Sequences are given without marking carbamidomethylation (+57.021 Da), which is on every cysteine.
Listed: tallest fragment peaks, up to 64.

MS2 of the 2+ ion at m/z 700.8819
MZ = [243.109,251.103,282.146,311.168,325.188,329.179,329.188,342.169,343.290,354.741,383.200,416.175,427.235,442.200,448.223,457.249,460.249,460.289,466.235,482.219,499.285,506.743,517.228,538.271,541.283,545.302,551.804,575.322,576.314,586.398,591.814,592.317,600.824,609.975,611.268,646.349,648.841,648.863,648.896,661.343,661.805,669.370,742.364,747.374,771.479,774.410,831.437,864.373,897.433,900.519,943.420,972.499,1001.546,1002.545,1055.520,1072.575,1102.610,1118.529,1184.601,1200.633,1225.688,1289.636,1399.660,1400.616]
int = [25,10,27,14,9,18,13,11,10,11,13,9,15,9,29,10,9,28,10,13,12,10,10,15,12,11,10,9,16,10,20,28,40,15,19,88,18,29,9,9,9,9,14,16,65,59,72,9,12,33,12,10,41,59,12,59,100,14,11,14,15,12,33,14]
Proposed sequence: TVQAGLGQADALTR 0.99
Monoisotopic mass: 1399.7419 Da
Precursor mass error: +5.2 ppm
Cleavages seen: 9 of 13
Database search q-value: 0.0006
Source protein: tRNA (guanosine(18)-2'-O)-methyltransferase TARBP1 (TARBP1, Q13395)
Organism: Homo sapiens
Matched peaks:
| m/z | ion |
|---|---|
| 460.289 | y4 |
| 575.322 | y5 |
| 646.349 | y6 |
| 774.410 | y7 |
| 831.437 | y8 |
| 1001.546 | y10 |
| 1072.575 | y11 |
| 1200.633 | y12 |
| 600.824 | y12++ |
| 329.179 | b3 |
| 457.249 | b5 |
| 591.814 | y12-H2O++ |
| 592.317 | y12-NH3++ |
| 311.168 | b3-H2O |

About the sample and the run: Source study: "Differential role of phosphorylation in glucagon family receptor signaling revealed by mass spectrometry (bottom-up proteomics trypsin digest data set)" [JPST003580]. Origin (species): Homo sapiens. Recorded for this sample: strain: FreeStyle 293-F; material: cells; treatment: glucagon (1-29); dose: 1 µM; time: 10 min. Proteins were proteolysed with trypsin.